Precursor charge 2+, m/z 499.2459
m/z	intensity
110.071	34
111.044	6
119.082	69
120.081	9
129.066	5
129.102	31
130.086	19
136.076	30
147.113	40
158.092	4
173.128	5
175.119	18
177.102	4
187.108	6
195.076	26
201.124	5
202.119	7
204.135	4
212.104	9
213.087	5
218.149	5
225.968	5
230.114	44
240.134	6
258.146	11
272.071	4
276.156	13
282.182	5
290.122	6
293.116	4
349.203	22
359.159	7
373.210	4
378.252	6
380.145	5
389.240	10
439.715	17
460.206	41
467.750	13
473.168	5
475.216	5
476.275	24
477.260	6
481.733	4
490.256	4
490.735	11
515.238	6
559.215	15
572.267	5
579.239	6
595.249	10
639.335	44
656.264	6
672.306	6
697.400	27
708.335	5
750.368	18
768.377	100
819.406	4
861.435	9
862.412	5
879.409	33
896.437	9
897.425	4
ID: TQEYSLEK
Certainty: firm
Modifications: none
Bonds covered: 7 of 7
Precursor neutral mass: 996.477 Da
Fragment annotation:
y(1)-H2O	129.10
y(1)-NH3	130.09
imm(Y)	136.08
y(1)	147.11
internal SL-CO	173.13
internal SL	201.12
a(2)	202.12
b(2)-H2O	212.10
b(2)-NH3	213.09
b(2)	230.11
y(2)-H2O	258.15
y(2)	276.16
internal EY	293.12
b(3)	359.16
internal EYS	380.15
y(3)	389.24
y(7)-H2O++	439.72
y(4)	476.28
p-NH3++	490.74
y(5)	639.34
y(6)-H2O	750.37
y(6)	768.38
y(7)-NH3	879.41
y(7)	896.44

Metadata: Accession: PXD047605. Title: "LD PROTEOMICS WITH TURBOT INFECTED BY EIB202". Material from Scophthalmus maximus was analysed. Sample conditions: material: liver lipid droplets; time: 48 hours post-injection; treatment: PBS injection (control). The peptides come from proteins digested with trypsin. Acquisition: HCD on Q Exactive HF.